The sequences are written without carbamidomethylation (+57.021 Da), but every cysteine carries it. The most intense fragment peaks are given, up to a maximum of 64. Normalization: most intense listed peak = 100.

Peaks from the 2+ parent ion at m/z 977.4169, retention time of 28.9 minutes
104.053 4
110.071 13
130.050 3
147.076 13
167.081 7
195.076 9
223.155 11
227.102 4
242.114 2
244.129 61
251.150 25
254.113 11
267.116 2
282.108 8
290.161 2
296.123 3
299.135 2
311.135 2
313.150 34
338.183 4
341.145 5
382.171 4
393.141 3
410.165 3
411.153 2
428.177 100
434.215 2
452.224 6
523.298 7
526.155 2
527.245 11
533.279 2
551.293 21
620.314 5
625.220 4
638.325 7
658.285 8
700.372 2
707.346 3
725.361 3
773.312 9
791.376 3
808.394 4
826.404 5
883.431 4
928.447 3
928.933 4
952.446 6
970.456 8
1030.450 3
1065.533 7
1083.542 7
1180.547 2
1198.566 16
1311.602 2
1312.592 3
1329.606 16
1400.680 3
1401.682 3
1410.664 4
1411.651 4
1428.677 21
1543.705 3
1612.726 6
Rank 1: HLSNVSSTGSIDMVDS[Phospho]PQ
Confidence in the match: 0.99
PTMs: phosphorylation on S16 | Molecular formula: C76H125N22O34PS | Error: +0.3 ppm | Bond coverage: 16 of 17 | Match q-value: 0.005 | Taxon: Homo sapiens | Stretches of unproven order: H1-L2
Ion assignments:
* 104.053 = imm. M
* 110.071 = imm. H
* 130.050 = y1-NH3
* 147.076 = y1
* 223.155 = a2
* 227.102 = y2-NH3
* 244.129 = y2
* 251.150 = b2
* 313.150 = y3-H3PO4
* 338.183 = b3
* 428.177 = y4-H3PO4
* 434.215 = b4-H2O
* 452.224 = b4
* 523.298 = a5
* 526.155 = y4
* 527.245 = y5-H3PO4
* 533.279 = b5-H2O
* 551.293 = b5
* 620.314 = b6-H2O
* 625.220 = y5
* 638.325 = b6
* 658.285 = y6-H3PO4
* 707.346 = b7-H2O
* 725.361 = b7
* 773.312 = y7-H3PO4
* 808.394 = b8-H2O
* 826.404 = b8
* 883.431 = b9
* 952.446 = b10-H2O
* 970.456 = b10
* 1030.450 = y10-H3PO4
* 1065.533 = b11-H2O
* 1083.542 = b11
* 1180.547 = b12-H2O
* 1198.566 = b12
* 1311.602 = b13-H2O
* 1312.592 = b13-NH3
* 1329.606 = b13
* 1400.680 = a14
* 1401.682 = a14 M+1
* 1410.664 = b14-H2O
* 1411.651 = b14-NH3
* 1428.677 = b14
* 1543.705 = b15
* 1612.726 = b16-H3PO4

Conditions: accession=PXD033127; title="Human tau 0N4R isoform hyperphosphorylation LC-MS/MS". Sampled organism(s): Homo sapiens. Digest: trypsin. Analysis was carried out on Q Exactive.